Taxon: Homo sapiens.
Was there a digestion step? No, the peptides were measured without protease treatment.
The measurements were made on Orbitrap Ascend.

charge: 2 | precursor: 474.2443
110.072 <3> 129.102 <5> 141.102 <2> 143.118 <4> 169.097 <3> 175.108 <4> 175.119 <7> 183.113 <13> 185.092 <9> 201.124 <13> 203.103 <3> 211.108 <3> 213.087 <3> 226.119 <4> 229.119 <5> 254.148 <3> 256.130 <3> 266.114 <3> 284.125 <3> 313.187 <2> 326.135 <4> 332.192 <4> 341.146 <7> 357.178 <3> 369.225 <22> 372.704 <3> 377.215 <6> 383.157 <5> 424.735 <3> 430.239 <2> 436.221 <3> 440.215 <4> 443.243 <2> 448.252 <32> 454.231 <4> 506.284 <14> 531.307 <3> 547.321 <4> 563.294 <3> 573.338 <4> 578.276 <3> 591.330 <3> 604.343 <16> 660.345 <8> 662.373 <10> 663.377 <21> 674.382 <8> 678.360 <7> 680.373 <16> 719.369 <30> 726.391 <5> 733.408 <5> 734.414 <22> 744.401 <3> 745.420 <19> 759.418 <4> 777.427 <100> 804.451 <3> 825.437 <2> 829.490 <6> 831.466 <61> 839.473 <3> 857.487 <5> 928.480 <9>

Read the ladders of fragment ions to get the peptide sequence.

The precursor appears at m/z 474.2443 with charge 2+; its neutral mass is 946.474 Da.

y ladder, read from the C-terminal end, beginning with water plus a proton (19.018):
y1 175.119: +156.101 = R
y3 377.215: +202.096 = a gap, perhaps A + M, or C + V, or T + T
y4 448.252: +71.037 = A
y5 547.321: +99.069 = V
y6 604.343: +57.022 = G
y7 719.369: +115.026 = D
Gap from the last y ion to MH+: 228.11 = a gap, perhaps D + L/I, or E + V, or M + P

Together the steps give <gap 228.11>DGVA<gap 202.096>R, with each open stretch written as its mass.

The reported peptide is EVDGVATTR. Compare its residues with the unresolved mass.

EV accounts for the 228.11 gap (calc. 228.111).
TT accounts for the 202.096 gap (calc. 202.095).
Calculated mass 946.472 Da; observed 946.474 Da.

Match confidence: firm, 99%
Peak annotations: 448.252 (y4) | 719.369 (y7) | 604.343 (y6) | 201.124 (a2) | 175.119 (y1) | 377.215 (y3) | 383.157 (b4-H2O) | 229.119 (b2) | 547.321 (y5) | 326.135 (b3-H2O) | 211.108 (b2-H2O) | 430.239 (y4-H2O)
Probably mixed in: DPAGVHPPR (2+, m/z 473.25): 213.087 (b2) | 284.125 (b3) | 341.146 (b4) | 369.225 (y3) | 440.215 (b5) | 506.284 (y4) | 662.373 (y6) | 733.408 (y7)